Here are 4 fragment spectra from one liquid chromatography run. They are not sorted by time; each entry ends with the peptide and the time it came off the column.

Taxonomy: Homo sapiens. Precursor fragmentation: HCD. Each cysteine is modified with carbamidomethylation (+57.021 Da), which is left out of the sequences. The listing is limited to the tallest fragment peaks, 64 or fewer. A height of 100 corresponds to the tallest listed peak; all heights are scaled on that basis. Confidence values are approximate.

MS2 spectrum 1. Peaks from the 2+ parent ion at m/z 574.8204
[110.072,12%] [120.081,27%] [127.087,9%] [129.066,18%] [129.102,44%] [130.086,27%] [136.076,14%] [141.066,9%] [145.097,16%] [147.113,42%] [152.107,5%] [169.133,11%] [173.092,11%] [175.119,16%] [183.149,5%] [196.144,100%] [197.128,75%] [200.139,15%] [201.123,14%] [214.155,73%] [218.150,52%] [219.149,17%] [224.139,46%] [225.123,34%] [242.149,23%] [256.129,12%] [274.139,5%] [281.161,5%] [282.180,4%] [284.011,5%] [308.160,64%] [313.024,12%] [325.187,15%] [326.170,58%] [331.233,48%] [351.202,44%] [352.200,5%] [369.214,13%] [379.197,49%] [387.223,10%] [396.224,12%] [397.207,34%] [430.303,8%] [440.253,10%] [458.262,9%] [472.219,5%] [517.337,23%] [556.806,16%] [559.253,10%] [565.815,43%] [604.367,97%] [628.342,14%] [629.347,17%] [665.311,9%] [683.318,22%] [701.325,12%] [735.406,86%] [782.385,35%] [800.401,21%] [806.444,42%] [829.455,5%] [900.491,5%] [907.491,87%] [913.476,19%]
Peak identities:
129.102	y1-H2O
130.086	y1-NH3
145.097	int. TA-CO
147.113	y1
173.092	int. TA
200.139	y2-H2O
201.123	y2-NH3
214.155	a2
218.150	y2
224.139	b2-H2O
225.123	b2-NH3
242.149	b2
256.129	int. SSV-H2O
274.139	int. SSV
325.187	b3-H2O
326.170	b3-NH3
331.233	y3
387.223	int. SSVL
396.224	b4-H2O
397.207	b4-NH3
430.303	y4
517.337	y5
565.815	parent-H2O(2+)
604.367	y6
701.325	b7-H2O
735.406	y7
800.401	b8-H2O
806.444	y8
907.491	y9
913.476	b9-H2O
Possible peptides:
1. QLTAMSSVLAK (confidence 99%)
tR = 38.3 min

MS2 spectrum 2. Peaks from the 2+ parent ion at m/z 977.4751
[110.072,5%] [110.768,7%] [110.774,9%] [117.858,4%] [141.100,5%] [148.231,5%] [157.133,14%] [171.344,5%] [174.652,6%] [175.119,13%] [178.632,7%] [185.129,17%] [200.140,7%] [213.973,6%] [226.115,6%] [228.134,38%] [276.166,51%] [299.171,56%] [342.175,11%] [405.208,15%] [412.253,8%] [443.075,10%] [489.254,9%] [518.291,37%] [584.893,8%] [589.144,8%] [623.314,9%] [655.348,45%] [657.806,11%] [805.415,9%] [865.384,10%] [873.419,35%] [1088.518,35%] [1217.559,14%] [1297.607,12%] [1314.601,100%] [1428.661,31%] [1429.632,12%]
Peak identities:
110.072	Imm-H
157.133	a2
175.119	y1
185.129	b2
200.140	int. IN-CO
228.134	int. IN
276.166	y2
299.171	b3
342.175	int. NLN
405.208	y3
412.253	b4
518.291	y4
623.314	b6-NH3
655.348	y5
657.806	y11(2+)
873.419	y7
1088.518	y9
1217.559	y10
1297.607	y11-NH3
1314.601	y11
1428.661	y12
Possible peptides:
1. AINLNNPESQSMHLETR (confidence 99%)
tR = 35.5 min

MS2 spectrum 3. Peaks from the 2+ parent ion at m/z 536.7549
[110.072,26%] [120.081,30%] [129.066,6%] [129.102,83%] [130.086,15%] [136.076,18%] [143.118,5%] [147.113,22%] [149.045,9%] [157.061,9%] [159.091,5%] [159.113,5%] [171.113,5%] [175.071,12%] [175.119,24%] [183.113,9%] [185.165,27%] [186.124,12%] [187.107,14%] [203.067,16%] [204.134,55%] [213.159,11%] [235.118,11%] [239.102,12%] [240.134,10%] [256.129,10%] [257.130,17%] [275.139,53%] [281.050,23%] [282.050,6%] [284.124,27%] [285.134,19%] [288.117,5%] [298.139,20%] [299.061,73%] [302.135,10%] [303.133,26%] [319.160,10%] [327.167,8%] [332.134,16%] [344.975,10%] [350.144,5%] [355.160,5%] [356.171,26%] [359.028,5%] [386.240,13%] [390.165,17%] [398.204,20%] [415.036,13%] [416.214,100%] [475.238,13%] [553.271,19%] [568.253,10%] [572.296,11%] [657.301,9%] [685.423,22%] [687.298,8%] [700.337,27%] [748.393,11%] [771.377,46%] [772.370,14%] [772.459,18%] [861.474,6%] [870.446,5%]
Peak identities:
110.072	Imm-H
120.081	Imm-F
129.102	y1-H2O
130.086	y1-NH3
147.113	y1
175.071	a2
186.124	y2-H2O
187.107	y2-NH3
203.067	b2
204.134	y2
284.124	b3-H2O
302.135	b3
319.160	y3
350.144	int. HPD
355.160	b4-H2O
356.171	int. AFH
398.204	y4-H2O
416.214	y4
553.271	y5
657.301	b6
700.337	y6
771.377	y7
870.446	y8
Possible peptides:
1. N[+0.9840]SVAFHPDGK (confidence 99%)
tR = 37.2 min

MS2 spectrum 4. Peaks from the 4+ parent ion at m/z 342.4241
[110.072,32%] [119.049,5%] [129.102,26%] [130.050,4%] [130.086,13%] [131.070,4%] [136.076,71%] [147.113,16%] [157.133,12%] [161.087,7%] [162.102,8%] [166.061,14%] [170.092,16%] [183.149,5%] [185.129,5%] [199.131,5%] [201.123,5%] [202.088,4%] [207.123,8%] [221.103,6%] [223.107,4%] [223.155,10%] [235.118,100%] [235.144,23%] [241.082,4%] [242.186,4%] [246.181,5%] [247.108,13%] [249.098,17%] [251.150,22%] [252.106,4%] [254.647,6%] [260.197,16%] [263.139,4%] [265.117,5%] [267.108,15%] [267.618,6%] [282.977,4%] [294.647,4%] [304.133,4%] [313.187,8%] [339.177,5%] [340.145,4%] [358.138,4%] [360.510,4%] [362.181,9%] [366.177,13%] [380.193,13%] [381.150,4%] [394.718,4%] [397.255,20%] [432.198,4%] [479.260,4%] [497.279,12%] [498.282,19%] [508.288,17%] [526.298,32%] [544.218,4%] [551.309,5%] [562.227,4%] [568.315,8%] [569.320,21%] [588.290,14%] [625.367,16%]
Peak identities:
110.072	Imm-H
129.102	y1-H2O
130.086	y1-NH3
136.076	Imm-Y
147.113	y1
199.131	y3(2+)
207.123	a2
223.155	int. HL-CO
235.118	b2
235.144	int. YV-CO
242.186	y2-H2O
249.098	int. EH-H2O
251.150	int. HL
254.647	y4-H2O(2+)
260.197	y2
263.139	int. YV
267.108	int. EH
313.187	y5(2+)
362.181	int. EHL-H2O
366.177	int. VEH
380.193	int. EHL
394.718	y6(2+)
397.255	y3
432.198	b4-H2O
479.260	int. VEHL
508.288	y4-H2O
526.298	y4
562.227	b5-NH3
625.367	y5
Possible peptides:
1. PHSQEYVEHLK (confidence 99%)
tR = 25.9 min